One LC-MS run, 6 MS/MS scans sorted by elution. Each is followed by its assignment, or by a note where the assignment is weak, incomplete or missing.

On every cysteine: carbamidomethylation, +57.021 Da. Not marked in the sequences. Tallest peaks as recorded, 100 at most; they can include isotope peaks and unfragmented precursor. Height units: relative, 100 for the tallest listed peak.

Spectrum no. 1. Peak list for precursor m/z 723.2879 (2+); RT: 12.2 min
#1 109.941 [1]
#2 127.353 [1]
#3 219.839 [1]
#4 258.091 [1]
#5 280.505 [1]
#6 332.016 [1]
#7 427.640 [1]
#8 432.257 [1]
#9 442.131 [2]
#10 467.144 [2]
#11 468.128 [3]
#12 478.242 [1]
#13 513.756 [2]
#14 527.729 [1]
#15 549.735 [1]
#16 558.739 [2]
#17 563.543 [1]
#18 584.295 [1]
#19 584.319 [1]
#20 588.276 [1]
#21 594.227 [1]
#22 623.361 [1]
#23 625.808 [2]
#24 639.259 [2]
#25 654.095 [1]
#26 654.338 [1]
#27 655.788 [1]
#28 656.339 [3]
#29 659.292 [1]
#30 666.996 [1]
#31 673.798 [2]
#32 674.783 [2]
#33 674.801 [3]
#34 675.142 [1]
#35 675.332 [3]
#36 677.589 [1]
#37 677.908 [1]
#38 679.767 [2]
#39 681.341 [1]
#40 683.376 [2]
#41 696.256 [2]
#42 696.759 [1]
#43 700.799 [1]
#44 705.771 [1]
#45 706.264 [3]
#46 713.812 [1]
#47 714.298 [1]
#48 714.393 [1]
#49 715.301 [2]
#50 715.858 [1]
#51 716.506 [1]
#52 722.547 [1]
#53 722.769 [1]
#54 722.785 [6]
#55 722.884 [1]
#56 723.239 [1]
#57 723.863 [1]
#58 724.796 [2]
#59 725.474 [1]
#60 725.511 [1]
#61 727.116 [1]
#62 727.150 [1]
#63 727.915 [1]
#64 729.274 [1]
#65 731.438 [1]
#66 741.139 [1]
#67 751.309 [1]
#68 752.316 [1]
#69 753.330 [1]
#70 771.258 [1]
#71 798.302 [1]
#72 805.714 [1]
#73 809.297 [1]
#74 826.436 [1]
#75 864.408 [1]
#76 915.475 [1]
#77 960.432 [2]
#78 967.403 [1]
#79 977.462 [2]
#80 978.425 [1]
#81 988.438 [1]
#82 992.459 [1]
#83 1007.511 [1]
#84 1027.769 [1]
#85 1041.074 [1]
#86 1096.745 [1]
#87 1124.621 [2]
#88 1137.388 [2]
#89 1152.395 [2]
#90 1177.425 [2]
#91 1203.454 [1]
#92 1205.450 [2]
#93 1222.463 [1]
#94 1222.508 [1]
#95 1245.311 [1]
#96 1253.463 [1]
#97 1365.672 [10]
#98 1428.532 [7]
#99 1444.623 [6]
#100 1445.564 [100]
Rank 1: SHY(ph)NINCNSTR, probability 90%
Identified fragments: 751.309: y6, 864.408: y7, 978.425: y8, 679.767: y10^2, 468.128: b3, 809.297: b6, 960.432: y8-H2O, 1203.454: y9-H2O, 1152.395: b9-H2O, 1253.463: b10-H2O, 1445.564: precursor

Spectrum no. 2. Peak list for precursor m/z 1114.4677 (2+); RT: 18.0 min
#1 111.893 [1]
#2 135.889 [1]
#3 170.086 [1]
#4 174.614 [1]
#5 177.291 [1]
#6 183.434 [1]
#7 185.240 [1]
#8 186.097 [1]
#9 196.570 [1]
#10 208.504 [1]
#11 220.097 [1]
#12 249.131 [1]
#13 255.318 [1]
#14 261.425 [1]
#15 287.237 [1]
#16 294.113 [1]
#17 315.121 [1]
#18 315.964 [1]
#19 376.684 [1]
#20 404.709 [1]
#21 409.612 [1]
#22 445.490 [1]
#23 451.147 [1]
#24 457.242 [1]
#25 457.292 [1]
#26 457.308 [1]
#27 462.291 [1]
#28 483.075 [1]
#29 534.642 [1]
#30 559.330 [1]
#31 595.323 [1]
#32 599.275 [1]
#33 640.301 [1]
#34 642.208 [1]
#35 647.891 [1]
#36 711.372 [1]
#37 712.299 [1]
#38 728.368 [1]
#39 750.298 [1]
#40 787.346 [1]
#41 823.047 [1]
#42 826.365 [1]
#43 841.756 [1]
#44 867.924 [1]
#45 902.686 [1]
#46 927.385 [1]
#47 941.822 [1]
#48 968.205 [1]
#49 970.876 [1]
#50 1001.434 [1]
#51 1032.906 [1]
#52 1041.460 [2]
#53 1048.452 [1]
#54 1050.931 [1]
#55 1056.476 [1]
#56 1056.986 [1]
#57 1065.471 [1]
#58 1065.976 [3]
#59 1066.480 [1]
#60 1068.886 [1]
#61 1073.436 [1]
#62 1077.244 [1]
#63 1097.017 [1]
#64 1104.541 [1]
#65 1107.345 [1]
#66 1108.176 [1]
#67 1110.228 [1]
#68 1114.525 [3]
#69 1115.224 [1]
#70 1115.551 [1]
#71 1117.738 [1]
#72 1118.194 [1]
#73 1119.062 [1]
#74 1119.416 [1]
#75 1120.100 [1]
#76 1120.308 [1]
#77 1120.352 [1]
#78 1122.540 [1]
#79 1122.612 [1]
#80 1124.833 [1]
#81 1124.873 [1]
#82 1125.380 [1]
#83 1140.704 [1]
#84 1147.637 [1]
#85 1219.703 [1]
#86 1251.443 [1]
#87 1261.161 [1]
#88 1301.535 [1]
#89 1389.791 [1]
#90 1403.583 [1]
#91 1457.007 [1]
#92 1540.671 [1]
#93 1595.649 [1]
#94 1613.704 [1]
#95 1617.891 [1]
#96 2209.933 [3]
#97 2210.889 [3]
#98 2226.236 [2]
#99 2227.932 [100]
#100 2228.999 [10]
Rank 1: AVAEEDNGSIGEETDSS(ph)PGRK, probability 40%; alternatively AVAEEDNGSIGEETDS(ph)SPGRK, probability 10%; alternatively AVAEEDNGS(ph)IGEETDSSPGRK, probability 5%; alternatively AVAEEDNGSIGEET(ph)DSSPGRK, probability 5%; alternatively something else, probability 40%
Identified fragments (first sequence): 457.292: y4, 927.385: y8, 1613.704: y15, 1301.535: b13, 728.368: y7-H3PO4, 1595.649: y15-H2O, 1032.906: b20-NH3^2, 1065.471: precursor-H3PO4^2, 2227.932: precursor

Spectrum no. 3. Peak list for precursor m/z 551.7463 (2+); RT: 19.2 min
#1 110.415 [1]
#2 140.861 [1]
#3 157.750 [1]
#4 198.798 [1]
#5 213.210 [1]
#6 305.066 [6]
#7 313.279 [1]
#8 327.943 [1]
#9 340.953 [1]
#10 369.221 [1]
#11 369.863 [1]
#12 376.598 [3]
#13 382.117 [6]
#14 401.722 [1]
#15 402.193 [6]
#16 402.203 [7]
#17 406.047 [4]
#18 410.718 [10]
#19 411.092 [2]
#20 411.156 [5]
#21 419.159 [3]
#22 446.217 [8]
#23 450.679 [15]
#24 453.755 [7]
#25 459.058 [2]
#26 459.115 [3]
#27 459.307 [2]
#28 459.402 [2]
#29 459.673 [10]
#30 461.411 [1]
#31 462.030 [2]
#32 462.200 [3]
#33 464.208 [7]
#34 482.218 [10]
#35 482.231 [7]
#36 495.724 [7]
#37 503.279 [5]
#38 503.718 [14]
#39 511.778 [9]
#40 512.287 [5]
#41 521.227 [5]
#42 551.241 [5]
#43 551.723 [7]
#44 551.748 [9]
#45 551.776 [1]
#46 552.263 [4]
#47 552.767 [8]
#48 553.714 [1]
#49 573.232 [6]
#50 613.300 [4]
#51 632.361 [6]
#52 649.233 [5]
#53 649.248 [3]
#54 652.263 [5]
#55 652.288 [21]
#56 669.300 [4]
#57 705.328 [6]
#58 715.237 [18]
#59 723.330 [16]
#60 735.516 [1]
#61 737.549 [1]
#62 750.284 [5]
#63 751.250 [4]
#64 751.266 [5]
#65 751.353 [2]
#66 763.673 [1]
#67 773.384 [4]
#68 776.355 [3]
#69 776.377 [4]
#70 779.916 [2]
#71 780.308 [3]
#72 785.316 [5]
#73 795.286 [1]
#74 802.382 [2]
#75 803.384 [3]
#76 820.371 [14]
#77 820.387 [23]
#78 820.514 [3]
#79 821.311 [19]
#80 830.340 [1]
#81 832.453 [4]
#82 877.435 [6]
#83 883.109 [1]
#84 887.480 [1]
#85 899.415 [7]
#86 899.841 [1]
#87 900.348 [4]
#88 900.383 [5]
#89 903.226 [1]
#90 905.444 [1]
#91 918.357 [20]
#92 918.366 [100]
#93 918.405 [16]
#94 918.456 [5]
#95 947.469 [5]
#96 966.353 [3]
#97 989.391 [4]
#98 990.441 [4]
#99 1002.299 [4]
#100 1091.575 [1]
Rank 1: LAPAT(ph)SYDGK, probability 55%; alternatively LAPATS(ph)YDGK, probability 45%
Identified fragments (first sequence): 482.218: y4, 750.284: y6, 821.311: y7, 411.156: y7^2, 918.357: y8, 459.673: y8^2, 989.391: y9, 464.208: y4-H2O, 652.288: y6-H3PO4, 723.330: y7-H3PO4, 820.387: y8-H3PO4, 900.348: y8-H2O, 450.679: y8-H2O^2, 446.217: y9-H3PO4^2

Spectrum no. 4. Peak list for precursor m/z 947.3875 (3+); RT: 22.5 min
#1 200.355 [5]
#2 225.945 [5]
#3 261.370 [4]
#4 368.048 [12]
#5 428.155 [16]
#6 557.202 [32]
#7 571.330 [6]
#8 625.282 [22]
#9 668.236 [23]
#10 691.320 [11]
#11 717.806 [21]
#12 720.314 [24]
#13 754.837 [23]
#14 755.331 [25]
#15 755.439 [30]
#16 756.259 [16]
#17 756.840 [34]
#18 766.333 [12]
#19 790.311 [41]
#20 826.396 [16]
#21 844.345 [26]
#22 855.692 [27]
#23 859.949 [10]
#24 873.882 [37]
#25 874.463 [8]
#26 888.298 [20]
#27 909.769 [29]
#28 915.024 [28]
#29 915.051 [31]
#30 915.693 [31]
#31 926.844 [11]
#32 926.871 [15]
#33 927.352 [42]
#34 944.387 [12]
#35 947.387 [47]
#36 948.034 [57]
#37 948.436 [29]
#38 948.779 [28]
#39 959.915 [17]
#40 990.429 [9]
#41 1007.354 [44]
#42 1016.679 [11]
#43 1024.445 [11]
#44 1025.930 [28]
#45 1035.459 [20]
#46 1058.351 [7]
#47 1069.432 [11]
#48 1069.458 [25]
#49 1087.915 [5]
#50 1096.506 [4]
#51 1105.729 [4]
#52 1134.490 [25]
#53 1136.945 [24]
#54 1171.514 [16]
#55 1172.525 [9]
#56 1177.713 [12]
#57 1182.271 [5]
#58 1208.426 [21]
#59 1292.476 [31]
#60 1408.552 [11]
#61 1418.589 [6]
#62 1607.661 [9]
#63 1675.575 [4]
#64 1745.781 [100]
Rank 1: ENMAQESSIQEQGVTSNTSDSESS(ph)SK, probability 15%; alternatively ENMAQESSIQEQGVTSNTSDSESSS(ph)K, probability 15%; alternatively ENMAQESSIQEQGVTSNTSDSES(ph)SSK, probability 15%; alternatively ENMAQESSIQEQGVTSNTSDS(ph)ESSSK, probability 10%; alternatively something else, probability 45%
Identified fragments (first sequence): 1007.354: y9, 1208.426: y11, 1408.552: y13, 1025.930: y19^2, 1069.432: y20^2, 790.311: b7, 990.429: b9, 888.298: y8-H2O, 1292.476: y12-NH3, 428.155: b4-H2O, 557.202: b5-NH3, 947.387: precursor^3

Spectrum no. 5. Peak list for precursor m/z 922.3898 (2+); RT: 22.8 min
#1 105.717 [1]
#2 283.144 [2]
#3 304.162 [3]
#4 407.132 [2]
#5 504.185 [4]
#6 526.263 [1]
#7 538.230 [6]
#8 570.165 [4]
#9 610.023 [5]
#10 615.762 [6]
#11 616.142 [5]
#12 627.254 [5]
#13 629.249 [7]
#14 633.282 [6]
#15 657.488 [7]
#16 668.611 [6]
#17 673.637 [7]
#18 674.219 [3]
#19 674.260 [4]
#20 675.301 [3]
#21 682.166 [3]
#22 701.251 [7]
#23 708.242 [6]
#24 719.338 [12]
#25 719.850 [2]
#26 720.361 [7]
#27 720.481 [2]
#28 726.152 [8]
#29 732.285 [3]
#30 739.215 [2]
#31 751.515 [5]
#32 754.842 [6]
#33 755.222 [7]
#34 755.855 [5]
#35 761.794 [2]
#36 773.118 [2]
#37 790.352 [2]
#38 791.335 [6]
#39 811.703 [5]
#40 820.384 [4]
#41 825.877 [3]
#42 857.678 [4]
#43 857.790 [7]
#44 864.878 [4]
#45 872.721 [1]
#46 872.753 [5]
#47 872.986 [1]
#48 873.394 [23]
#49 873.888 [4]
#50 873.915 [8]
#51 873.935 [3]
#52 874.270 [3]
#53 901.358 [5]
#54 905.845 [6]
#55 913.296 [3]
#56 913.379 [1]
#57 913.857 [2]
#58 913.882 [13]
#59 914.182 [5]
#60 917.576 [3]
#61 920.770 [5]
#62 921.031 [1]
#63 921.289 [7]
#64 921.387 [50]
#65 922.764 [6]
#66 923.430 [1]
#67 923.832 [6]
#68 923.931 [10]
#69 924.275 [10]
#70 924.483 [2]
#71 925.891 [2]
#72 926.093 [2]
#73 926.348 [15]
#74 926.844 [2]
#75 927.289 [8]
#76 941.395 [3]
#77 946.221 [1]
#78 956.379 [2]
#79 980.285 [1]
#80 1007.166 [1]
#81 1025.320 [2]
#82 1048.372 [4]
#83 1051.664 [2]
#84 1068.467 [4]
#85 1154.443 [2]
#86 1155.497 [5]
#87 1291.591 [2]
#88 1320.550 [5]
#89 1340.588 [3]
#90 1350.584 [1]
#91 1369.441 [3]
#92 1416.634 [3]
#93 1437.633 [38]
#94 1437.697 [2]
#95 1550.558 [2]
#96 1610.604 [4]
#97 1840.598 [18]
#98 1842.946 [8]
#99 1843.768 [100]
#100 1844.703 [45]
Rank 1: S(ph)PAAPGQSPTGSVCYER, probability 99%
Identified fragments: 304.162: y2, 627.254: y4, 1068.467: y9, 1155.497: y10, 1340.588: y12, 1437.633: y13, 754.842: y14^2, 790.352: y15^2, 407.132: b4, 504.185: b5, 633.282: y11-H2O^2, 956.379: b10-H2O, 873.394: precursor-H3PO4^2, 913.379: precursor-H2O^2, 913.882: precursor-NH3^2, 1843.768: precursor, 873.888: precursor-H3PO4^2+i

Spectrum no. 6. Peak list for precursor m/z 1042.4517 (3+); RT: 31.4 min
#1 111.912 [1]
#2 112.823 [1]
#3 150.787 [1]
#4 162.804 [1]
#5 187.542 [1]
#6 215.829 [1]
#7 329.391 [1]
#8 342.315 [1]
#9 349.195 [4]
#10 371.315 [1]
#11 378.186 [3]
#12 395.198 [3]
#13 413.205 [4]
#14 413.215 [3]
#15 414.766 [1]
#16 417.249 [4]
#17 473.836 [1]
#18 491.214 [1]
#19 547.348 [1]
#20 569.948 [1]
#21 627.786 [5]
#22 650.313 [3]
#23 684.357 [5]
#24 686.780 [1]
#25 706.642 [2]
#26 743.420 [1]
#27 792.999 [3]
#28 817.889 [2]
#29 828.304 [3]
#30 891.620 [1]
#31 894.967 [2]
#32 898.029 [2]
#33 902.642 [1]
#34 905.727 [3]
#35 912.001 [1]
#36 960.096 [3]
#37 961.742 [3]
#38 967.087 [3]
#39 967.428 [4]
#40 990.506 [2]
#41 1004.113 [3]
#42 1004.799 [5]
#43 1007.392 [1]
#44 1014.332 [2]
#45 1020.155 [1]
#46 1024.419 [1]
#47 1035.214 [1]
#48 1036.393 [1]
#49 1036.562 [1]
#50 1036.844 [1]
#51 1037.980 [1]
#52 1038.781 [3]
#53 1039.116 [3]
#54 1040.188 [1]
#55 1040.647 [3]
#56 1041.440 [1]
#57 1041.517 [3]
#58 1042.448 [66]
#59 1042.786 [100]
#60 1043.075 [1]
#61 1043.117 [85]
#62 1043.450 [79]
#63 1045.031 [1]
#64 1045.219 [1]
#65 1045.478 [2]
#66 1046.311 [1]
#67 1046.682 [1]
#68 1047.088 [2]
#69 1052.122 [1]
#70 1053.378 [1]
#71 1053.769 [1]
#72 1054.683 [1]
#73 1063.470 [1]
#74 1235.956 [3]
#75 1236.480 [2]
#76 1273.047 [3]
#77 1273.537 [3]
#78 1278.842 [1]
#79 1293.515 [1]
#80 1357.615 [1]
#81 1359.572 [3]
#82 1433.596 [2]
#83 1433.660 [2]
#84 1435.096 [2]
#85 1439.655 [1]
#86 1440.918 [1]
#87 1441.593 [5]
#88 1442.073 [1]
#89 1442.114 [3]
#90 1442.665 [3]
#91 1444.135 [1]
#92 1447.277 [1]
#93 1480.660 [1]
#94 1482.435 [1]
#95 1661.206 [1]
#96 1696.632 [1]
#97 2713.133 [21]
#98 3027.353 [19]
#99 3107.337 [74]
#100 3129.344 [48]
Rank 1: EPSVPASCAVSATYERS(ph)PS(ph)PAHLPDDPK, probability 15%; alternatively EPSVPASCAVSATY(ph)ERS(ph)PSPAHLPDDPK, probability 10%; alternatively EPSVPASCAVSATY(ph)ERSPS(ph)PAHLPDDPK, probability 5%; alternatively EPSVPAS(ph)CAVSATYERSPS(ph)PAHLPDDPK, probability 5%; alternatively something else, probability 65%
Identified fragments (first sequence): 684.357: y6, 1273.047: y22^2, 2713.133: y24, 967.087: y26^3, 413.205: b4, 1441.593: b26^2, 1357.615: y25-H3PO4^2, 395.198: b4-H2O, 650.313: b7-H2O, 1042.448: precursor^3, 967.428: y26^3+i, 1042.786: precursor^3+i, 1043.117: precursor^3+2i, 1043.450: precursor^3+3i

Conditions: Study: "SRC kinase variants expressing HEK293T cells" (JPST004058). The sample was sourced from Homo sapiens. Sample conditions: strain: HEK293T; material: cell lysate; extract: TiO2 phosphopeptide enrichment. Proteolysis was carried out with trypsin.